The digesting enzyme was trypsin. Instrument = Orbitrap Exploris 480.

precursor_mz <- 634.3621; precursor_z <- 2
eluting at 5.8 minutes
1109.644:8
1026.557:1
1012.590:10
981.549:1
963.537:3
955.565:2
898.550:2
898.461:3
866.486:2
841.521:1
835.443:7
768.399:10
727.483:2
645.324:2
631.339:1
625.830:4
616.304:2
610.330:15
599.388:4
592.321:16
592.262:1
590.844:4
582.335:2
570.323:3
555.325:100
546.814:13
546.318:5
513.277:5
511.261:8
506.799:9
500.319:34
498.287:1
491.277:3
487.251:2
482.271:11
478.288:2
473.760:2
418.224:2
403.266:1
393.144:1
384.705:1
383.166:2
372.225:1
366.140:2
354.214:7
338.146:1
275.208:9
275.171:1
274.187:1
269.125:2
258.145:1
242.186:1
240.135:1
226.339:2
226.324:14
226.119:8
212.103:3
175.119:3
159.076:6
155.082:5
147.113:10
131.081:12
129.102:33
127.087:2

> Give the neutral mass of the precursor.
The expression (m/z − 1.00728) × 2 evaluates to 1266.710 Da.

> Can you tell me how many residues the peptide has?
Residues: 13.

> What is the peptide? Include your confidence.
{"SAPGGGNKVPQKK": "99%"}

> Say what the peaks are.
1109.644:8 y11
1026.557:1 none
1012.590:10 y10
981.549:1 none
963.537:3 none
955.565:2 y9
898.550:2 y8
898.461:3 none
866.486:2 none
841.521:1 y7
835.443:7 none
768.399:10 b9
727.483:2 y6
645.324:2 none
631.339:1 none
625.830:4 none
616.304:2 none
610.330:15 none
599.388:4 y5
592.321:16 none
592.262:1 none
590.844:4 y12^2
582.335:2 y12-NH3^2
570.323:3 none
555.325:100 y11^2
546.814:13 y11-NH3^2
546.318:5 none
513.277:5 none
511.261:8 int PGGGNK
506.799:9 y10^2
500.319:34 y4
498.287:1 y10-NH3^2
491.277:3 none
487.251:2 none
482.271:11 none
478.288:2 y9^2
473.760:2 none
418.224:2 none
403.266:1 y3
393.144:1 none
384.705:1 b9^2
383.166:2 int PGGGN
372.225:1 none
366.140:2 none
354.214:7 int PQK
338.146:1 none
275.208:9 y2
275.171:1 none
274.187:1 none
269.125:2 int PGGG
258.145:1 none
242.186:1 none
240.135:1 none
226.339:2 none
226.324:14 none
226.119:8 int PQ
212.103:3 int PGG
175.119:3 none
159.076:6 b2
155.082:5 int PG
147.113:10 y1
131.081:12 a2
129.102:33 y1-H2O
127.087:2 int PG-CO

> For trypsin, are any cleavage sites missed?
The peptide has 2, after K8 and K12.

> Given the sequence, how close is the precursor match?
The m/z calculates to 634.3595, so the error is +4.1 ppm.

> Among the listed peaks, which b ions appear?
b2 and b9.